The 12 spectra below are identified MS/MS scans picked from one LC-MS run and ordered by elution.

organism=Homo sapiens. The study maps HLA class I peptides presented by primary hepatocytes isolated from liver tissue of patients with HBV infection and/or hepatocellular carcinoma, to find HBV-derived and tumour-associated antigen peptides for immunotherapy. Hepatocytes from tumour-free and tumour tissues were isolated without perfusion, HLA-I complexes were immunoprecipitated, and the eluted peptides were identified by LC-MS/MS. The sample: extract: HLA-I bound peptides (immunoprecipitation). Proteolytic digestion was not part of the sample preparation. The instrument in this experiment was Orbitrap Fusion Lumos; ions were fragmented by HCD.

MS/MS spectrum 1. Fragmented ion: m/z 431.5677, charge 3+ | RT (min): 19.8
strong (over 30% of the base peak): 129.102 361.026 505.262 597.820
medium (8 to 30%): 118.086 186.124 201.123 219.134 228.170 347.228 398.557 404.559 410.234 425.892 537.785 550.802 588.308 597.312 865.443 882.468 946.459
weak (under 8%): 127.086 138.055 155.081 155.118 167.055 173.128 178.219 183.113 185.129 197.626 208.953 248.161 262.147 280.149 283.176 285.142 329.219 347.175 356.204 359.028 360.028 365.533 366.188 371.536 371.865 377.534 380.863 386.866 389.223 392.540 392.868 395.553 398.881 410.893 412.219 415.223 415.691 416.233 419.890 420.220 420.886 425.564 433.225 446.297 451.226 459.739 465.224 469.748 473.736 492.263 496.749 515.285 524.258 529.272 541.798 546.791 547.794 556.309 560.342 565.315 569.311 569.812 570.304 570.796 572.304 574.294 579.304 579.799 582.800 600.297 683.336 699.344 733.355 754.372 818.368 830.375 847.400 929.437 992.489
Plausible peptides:
1) KAM[Oxidation]KEENVKTV, probability 0.99
Matched peaks: 118.086 [y1] | 183.113 [b2-NH3] | 201.123 [y2-H2O] | 219.134 [y2] | 283.176 [b3-CH4SO] | 329.219 [y3-H2O] | 347.175 [b3] | 347.228 [y3] | 410.234 [p-CH4SO+++] | 415.691 [b7-NH3++] | 425.564 [p-H2O+++] | 425.892 [p-NH3+++] | 446.297 [y4] | 465.224 [b8-NH3++] | 473.736 [b8++] | 529.272 [b9-NH3++] | 537.785 [b9++] | 550.802 [y10-CH4SO++] | 560.342 [y5] | 579.304 [b10-H2O++] | 579.799 [b10-NH3++] | 582.800 [y10++] | 588.308 [b10++] | 733.355 [b6] | 830.375 [b7-NH3] | 847.400 [b7] | 882.468 [b8-CH4SO] | 929.437 [b8-NH3] | 946.459 [b8]

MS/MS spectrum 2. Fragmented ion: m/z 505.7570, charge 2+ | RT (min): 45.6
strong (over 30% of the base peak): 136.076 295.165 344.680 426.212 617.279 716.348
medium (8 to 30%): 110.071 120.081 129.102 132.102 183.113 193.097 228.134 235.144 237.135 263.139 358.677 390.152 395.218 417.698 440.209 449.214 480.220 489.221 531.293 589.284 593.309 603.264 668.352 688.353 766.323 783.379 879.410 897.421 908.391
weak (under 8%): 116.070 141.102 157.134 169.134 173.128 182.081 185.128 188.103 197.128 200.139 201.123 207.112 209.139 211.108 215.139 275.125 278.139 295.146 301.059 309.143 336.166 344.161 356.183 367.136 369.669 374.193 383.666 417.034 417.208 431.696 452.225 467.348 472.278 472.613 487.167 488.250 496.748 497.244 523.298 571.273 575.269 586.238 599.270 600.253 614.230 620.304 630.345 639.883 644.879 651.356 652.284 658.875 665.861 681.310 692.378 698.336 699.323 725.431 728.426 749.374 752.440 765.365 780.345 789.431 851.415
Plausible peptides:
1) LNDHHVYL, probability 0.99
Matched peaks: 110.071 [imm(H)] | 132.102 [y1] | 136.076 [imm(Y)] | 200.139 [a2] | 209.139 [int HV-CO] | 211.108 [b2-NH3] | 228.134 [b2] | 235.144 [int VY-CO] | 237.135 [int HV] | 263.139 [int VY] | 275.125 [int HH] | 295.165 [y2] | 309.143 [b5++] | 358.677 [b6++] | 367.136 [int NDH] | 374.193 [int HHV] | 390.152 [int DHH] | 431.696 [b7-NH3++] | 440.209 [b7++] | 449.214 [y7++] | 452.225 [a4] | 480.220 [b4] | 489.221 [int DHHV] | 496.748 [p-H2O++] | 497.244 [p-NH3++] | 531.293 [y4] | 589.284 [a5] | 599.270 [b5-H2O] | 600.253 [b5-NH3] | 617.279 [b5] | 668.352 [y5] | 688.353 [a6] | 698.336 [b6-H2O] | 699.323 [b6-NH3] | 716.348 [b6] | 765.365 [y6-H2O] | 783.379 [y6] | 851.415 [a7] | 879.410 [b7] | 897.421 [y7]

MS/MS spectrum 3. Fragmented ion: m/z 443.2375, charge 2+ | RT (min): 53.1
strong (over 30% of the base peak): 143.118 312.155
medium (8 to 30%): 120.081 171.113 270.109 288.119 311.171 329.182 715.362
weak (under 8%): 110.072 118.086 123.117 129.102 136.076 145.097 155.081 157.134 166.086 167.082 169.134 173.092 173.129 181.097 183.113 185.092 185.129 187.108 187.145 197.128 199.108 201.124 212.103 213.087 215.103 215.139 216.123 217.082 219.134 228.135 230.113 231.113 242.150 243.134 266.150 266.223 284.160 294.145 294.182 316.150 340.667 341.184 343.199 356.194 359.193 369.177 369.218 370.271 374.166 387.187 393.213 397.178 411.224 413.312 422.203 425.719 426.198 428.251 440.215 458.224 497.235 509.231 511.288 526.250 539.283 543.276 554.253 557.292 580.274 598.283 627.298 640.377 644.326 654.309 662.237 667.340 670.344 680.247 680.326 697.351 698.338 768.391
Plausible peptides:
1) IGASVDPAGV, probability 0.98
Matched peaks: 118.086 [y1] | 143.118 [a2] | 171.113 [b2] | 185.092 [int DP-CO] | 187.108 [int SV] | 213.087 [int DP] | 215.103 [int VD] | 228.135 [y3-H2O] | 242.150 [b3] | 311.171 [b4-H2O] | 312.155 [int VDP] | 329.182 [b4] | 343.199 [y4] | 428.251 [b5] | 440.215 [y5-H2O] | 458.224 [y5] | 539.283 [y6-H2O] | 543.276 [b6] | 557.292 [y6] | 644.326 [y7] | 697.351 [y8-H2O] | 715.362 [y8] | 768.391 [b9]

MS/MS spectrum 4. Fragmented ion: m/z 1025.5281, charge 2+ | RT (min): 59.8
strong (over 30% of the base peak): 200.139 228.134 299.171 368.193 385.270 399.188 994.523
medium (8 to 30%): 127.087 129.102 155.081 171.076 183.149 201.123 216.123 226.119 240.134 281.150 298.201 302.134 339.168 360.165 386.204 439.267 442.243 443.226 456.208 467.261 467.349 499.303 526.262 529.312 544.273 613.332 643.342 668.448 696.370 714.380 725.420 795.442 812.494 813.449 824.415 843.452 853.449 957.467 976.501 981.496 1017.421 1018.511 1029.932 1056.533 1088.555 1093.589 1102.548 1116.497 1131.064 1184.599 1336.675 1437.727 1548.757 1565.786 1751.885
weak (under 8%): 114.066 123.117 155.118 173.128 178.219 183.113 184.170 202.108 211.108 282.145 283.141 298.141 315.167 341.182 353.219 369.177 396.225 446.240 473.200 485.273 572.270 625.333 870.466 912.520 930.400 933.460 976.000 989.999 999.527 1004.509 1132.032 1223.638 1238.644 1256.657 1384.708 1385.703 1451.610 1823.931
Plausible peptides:
1) NIASVQTNEVGLKQADTVY, probability 0.99
Matched peaks: 173.128 [int TV-CO] | 183.113 [int TV-H2O] | 200.139 [a2] | 201.123 [int TV] | 211.108 [b2-NH3] | 228.134 [b2] | 281.150 [y2] | 282.145 [b3-NH3] | 299.171 [b3] | 315.167 [int SVQ] | 368.193 [b4-H2O] | 369.177 [b4-NH3] | 386.204 [b4] | 443.226 [int VQTN] | 467.261 [b5-H2O] | 473.200 [int QTNE] | 485.273 [b5] | 613.332 [b6] | 696.370 [b7-H2O] | 714.380 [b7] | 824.415 [y7] | 957.467 [b9] | 994.523 [y9] | 1056.533 [b10] | 1093.589 [y10] | 1336.675 [y12] | 1437.727 [y13] | 1548.757 [y14-NH3] | 1565.786 [y14] | 1751.885 [y16]

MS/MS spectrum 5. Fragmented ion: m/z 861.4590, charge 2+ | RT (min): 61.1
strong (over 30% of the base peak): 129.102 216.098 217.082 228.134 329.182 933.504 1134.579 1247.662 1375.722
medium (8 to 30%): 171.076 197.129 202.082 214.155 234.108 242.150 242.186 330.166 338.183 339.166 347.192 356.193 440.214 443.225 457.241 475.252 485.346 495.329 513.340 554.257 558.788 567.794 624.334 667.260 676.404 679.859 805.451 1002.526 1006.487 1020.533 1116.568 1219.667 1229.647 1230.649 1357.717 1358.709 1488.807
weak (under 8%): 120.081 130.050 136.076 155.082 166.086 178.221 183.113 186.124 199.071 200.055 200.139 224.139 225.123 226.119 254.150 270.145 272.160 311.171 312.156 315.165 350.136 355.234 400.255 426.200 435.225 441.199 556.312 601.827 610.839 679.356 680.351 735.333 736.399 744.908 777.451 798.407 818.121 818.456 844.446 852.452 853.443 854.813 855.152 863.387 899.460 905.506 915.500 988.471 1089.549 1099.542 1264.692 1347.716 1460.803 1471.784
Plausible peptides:
1) KIGTIYEGASNIQLNT, probability 0.99
Matched peaks: 136.076 [imm(Y)] | 200.139 [int NI-CO] | 202.082 [int SN] | 214.155 [int IQ-CO] | 216.098 [y2-H2O] | 217.082 [y2-NH3] | 228.134 [int NI] | 234.108 [y2] | 242.150 [int IQ] | 242.186 [b2] | 254.150 [int IGT-H2O] | 272.160 [int IGT] | 315.165 [int SNI] | 329.182 [y3-H2O] | 330.166 [y3-NH3] | 347.192 [y3] | 350.136 [int YEG] | 355.234 [int IQL] | 356.193 [int NIQ] | 400.255 [b4] | 435.225 [int GTIY] | 443.225 [int SNIQ] | 457.241 [y4-H2O] | 475.252 [y4] | 485.346 [a5] | 495.329 [b5-H2O] | 513.340 [b5] | 558.788 [b11-H2O++] | 567.794 [b11++] | 624.334 [b12++] | 676.404 [b6] | 679.356 [b13-H2O++] | 679.859 [b13-H2O++ iso1] | 736.399 [b14-NH3++] | 744.908 [b14++] | 777.451 [a7] | 805.451 [b7] | 852.452 [p-H2O++] | 899.460 [y9-H2O] | 905.506 [a9] | 915.500 [b9-H2O] | 933.504 [b9] | 1002.526 [b10-H2O] | 1020.533 [b10] | 1116.568 [b11-H2O] | 1134.579 [b11] | 1219.667 [a12] | 1229.647 [b12-H2O] | 1230.649 [b12-H2O iso1] | 1247.662 [b12] | 1357.717 [b13-H2O] | 1358.709 [b13-H2O iso1] | 1375.722 [b13] | 1460.803 [a14] | 1471.784 [b14-NH3] | 1488.807 [b14]

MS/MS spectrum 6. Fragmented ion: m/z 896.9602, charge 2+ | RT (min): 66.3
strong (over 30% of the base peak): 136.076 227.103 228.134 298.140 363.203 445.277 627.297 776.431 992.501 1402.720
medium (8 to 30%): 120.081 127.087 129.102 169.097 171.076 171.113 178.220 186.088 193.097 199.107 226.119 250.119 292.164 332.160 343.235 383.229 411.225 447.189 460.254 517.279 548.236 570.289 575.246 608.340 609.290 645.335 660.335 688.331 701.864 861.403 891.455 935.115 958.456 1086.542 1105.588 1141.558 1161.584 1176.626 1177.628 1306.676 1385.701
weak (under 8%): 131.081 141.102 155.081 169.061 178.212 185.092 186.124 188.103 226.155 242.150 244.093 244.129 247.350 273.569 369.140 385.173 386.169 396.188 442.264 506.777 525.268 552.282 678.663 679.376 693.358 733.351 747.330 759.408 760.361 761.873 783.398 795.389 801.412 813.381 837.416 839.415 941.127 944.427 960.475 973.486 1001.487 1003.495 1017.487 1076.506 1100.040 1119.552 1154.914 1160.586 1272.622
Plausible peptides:
1) LGGYPEAITDPAYKGQI, probability 0.99
Matched peaks: 136.076 [imm(Y)] | 171.113 [b2] | 228.134 [b3] | 242.150 [y2-H2O] | 298.140 [int PEA] | 332.160 [int PAY] | 363.203 [int AYK] | 385.173 [int TDPA] | 411.225 [int PEAI] | 445.277 [y4] | 447.189 [int GYPE] | 460.254 [int PAYK] | 517.279 [int PAYKG] | 608.340 [y5] | 627.297 [int PEAITD] | 645.335 [int PAYKGQ] | 660.335 [a7] | 679.376 [y6] | 688.331 [b7] | 701.864 [y13++] | 759.408 [y7-NH3] | 776.431 [y7] | 783.398 [y14++] | 801.412 [b8] | 891.455 [y8] | 992.501 [y9] | 1017.487 [b10] | 1105.588 [y10] | 1176.626 [y11] | 1177.628 [y11 iso1] | 1385.701 [y13-NH3] | 1402.720 [y13]

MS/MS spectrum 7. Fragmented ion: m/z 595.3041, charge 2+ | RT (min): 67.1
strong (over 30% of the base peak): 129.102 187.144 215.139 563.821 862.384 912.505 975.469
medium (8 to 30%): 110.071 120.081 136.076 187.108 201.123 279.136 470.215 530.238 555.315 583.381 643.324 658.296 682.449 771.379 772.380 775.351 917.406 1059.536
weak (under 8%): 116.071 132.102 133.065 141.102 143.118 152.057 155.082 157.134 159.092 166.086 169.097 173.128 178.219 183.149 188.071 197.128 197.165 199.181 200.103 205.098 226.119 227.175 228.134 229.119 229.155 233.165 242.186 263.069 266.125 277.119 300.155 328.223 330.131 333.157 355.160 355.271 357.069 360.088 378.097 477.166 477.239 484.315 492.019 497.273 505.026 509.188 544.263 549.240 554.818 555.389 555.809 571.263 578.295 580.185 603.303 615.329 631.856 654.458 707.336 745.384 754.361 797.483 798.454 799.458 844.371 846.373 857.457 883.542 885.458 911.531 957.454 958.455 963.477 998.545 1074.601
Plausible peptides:
1) TIISGTFHQW, probability 0.99
Matched peaks: 110.071 [imm(H)] | 120.081 [imm(F)] | 159.092 [imm(W)] | 187.144 [a2] | 197.128 [b2-H2O] | 205.098 [y1] | 215.139 [b2] | 328.223 [b3] | 333.157 [y2] | 470.215 [y3] | 555.315 [b6-H2O] | 775.351 [y6] | 844.371 [y7-H2O] | 857.457 [b8] | 862.384 [y7] | 957.454 [y8-H2O] | 975.469 [y8]
Probably mixed in: KLLEVVDDM[Oxidation]L, charge 2, m/z 595.82; its peaks: 132.102 [y1] | 242.186 [b2] | 279.136 [y2] | 355.271 [b3] | 484.315 [b4] | 509.188 [y4] | 583.381 [b5] | 682.449 [b6] | 912.505 [b8] | 1059.536 [b9]

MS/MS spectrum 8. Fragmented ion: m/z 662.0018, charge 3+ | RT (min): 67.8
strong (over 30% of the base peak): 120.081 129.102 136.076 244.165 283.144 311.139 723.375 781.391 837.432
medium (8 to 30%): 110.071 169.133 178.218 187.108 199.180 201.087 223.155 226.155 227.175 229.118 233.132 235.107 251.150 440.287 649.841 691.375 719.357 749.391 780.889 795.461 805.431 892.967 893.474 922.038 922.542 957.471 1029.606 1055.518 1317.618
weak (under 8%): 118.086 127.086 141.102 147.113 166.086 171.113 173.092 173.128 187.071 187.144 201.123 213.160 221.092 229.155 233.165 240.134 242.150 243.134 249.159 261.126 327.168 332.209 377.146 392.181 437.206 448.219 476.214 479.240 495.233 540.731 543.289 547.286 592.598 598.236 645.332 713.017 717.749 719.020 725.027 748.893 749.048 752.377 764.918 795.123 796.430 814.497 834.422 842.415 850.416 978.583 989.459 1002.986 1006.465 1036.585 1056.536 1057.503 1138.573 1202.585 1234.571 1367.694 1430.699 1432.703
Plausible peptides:
1) FYIDFGGVKPM[Oxidation]GSEPVPK, probability 0.99
Matched peaks: 120.081 [imm(F)] | 129.102 [y1-H2O] | 136.076 [imm(Y)] | 147.113 [y1] | 226.155 [y2-H2O] | 244.165 [y2] | 283.144 [a2] | 311.139 [b2] | 377.146 [int DFGG] | 392.181 [int YID] | 440.287 [y4] | 479.240 [y9++] | 543.289 [y10++] | 649.841 [y13++] | 691.375 [y14-CH4SO++] | 723.375 [y14++] | 748.893 [y15-CH4SO++] | 749.391 [y15-CH4SO++ iso1] | 780.889 [y15++] | 781.391 [y15++ iso1] | 805.431 [y16-CH4SO++] | 837.432 [y16++] | 842.415 [y8-H2O] | 893.474 [y9-CH4SO] | 957.471 [y9]

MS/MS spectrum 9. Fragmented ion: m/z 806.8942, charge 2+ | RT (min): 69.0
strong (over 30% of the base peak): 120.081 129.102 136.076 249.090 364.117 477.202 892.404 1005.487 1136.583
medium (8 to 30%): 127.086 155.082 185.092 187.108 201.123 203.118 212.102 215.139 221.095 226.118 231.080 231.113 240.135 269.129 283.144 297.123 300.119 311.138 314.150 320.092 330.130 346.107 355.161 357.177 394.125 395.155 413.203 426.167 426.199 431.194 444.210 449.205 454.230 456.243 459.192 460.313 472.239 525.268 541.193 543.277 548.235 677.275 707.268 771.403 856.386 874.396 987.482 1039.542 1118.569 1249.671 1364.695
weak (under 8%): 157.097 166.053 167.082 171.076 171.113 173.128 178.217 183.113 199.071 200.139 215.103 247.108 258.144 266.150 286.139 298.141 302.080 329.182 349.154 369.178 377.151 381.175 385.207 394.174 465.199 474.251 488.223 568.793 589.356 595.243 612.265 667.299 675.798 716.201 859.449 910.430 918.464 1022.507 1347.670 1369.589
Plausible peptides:
1) M[Oxidation]TDLPSSFEEKSII, probability 0.90
Matched peaks: 120.081 [imm(F)] | 185.092 [b2-CH4SO] | 221.095 [a2] | 231.080 [b2-H2O] | 249.090 [b2] | 300.119 [b3-CH4SO] | 346.107 [b3-H2O] | 364.117 [b3] | 385.207 [int LPSS] | 413.203 [b4-CH4SO] | 449.205 [a4] | 459.192 [b4-H2O] | 460.313 [y4] | 477.202 [b4] | 548.235 [int PSSFE] | 568.793 [y10++] | 589.356 [y5] | 675.798 [b12-H2O++] | 677.275 [int PSSFEE] | 1022.507 [y9-NH3] | 1118.569 [y10-H2O] | 1136.583 [y10] | 1249.671 [y11] | 1347.670 [y12-NH3] | 1364.695 [y12]

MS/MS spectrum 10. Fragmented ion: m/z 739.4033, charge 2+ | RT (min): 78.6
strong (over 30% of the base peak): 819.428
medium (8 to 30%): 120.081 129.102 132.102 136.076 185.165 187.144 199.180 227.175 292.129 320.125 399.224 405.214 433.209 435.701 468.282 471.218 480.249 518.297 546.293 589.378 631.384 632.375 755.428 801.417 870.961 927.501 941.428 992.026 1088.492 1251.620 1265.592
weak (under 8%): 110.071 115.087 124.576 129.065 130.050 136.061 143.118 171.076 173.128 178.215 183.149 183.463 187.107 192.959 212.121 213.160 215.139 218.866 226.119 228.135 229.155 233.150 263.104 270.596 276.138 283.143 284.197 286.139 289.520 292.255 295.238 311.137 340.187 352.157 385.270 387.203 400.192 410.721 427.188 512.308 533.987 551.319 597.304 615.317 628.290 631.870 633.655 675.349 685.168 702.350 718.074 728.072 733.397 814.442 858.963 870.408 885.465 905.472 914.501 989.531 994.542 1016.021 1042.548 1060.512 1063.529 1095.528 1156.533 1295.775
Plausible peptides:
1) ILFDGIPLEKM[Oxidation]SV, probability 0.99
Matched peaks: 120.081 [imm(F)] | 187.107 [y2-H2O] | 199.180 [a2] | 227.175 [b2] | 286.139 [int DGI] | 320.125 [int FDG] | 340.187 [int PLE] | 352.157 [y3] | 433.209 [int LFDG] | 468.282 [int PLEK] | 480.249 [y4] | 518.297 [a5] | 546.293 [b5] | 615.317 [int PLEKM[Oxidation]] | 702.350 [int PLEKM[Oxidation]S] | 755.428 [y7-CH4SO] | 801.417 [y7-H2O] | 819.428 [y7] | 914.501 [y8-H2O] | 989.531 [y9] | 1251.620 [y11]

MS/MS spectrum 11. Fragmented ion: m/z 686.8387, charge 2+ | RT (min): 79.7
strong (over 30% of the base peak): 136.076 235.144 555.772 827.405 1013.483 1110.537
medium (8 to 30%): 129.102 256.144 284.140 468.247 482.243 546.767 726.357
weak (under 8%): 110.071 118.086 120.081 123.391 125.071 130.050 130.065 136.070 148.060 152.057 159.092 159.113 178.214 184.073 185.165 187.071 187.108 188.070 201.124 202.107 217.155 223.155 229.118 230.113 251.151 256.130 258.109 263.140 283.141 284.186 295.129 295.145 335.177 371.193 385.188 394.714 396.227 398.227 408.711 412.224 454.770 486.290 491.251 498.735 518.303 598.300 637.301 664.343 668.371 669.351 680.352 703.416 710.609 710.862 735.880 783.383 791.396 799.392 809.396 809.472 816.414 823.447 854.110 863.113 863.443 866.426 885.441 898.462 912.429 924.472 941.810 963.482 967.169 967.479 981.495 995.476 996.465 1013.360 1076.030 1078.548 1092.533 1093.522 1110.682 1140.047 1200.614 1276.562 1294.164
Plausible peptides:
1) VYPWTQRFFE, probability 0.99
Matched peaks: 120.081 [imm(F)] | 130.050 [y1-H2O] | 136.076 [imm(Y)] | 148.060 [y1] | 159.092 [imm(W)] | 230.113 [int TQ] | 235.144 [a2] | 256.144 [int PW-CO] | 263.140 [b2] | 284.140 [int PW] | 295.129 [y2] | 295.145 [int FF] | 385.188 [int PWT] | 498.735 [y7-NH3++] | 546.767 [y8-H2O++] | 555.772 [y8++] | 598.300 [y4] | 637.301 [y9++] | 669.351 [int PWTQR] | 726.357 [y5] | 809.396 [y6-H2O] | 816.414 [int PWTQRF] | 827.405 [y6] | 995.476 [y7-H2O] | 996.465 [y7-NH3] | 1013.483 [y7] | 1078.548 [b8] | 1092.533 [y8-H2O] | 1110.537 [y8]

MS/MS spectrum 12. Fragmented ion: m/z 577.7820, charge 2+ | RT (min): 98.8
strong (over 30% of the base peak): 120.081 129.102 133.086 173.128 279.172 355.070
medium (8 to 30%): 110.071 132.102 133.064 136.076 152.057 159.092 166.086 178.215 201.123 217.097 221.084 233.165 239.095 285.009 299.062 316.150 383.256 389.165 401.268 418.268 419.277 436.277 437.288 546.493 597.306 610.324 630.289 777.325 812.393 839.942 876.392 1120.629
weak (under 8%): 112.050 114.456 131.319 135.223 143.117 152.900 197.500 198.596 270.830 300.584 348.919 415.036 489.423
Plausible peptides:
1) SLDWQM[Oxidation]VFL, probability 0.99
Matched peaks: 120.081 [imm(F)] | 132.102 [y1] | 159.092 [imm(W)] | 173.128 [a2] | 201.123 [b2] | 279.172 [y2] | 316.150 [b3] | 630.289 [b5] | 777.325 [b6] | 812.393 [b7-CH4SO] | 876.392 [b7]